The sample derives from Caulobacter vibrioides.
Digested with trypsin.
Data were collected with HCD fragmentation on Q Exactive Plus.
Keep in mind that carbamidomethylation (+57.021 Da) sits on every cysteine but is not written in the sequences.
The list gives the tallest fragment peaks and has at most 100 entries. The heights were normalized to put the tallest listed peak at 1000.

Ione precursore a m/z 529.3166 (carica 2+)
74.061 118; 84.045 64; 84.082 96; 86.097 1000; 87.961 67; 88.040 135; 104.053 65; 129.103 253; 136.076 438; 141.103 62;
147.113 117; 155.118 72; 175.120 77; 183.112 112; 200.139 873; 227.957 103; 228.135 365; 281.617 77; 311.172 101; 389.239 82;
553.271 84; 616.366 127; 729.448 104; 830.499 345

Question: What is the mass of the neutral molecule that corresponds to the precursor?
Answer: The m/z less the proton mass (1.00728), all multiplied by 2, is 1056.619 Da.

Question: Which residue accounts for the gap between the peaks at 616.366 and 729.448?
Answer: The gap equals 113.082 and corresponds to leucine or isoleucine (L/I), which has a residue mass of 113.084.

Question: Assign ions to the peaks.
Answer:
  147.113 y1 +K
  389.239 y3 +IE
  616.366 y6 +GGL
  729.448 y7 +L
  830.499 y8 +T
  228.135 b2 +NL
  129.103 y1-H2O
  311.172 b3-H2O
  200.139 a2
  74.061 imm. T
  84.045 imm. E-H2O
  84.082 imm. K-NH3
  86.097 imm. L/I

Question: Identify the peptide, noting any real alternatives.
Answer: NLTLGGLIEK [high, 99%]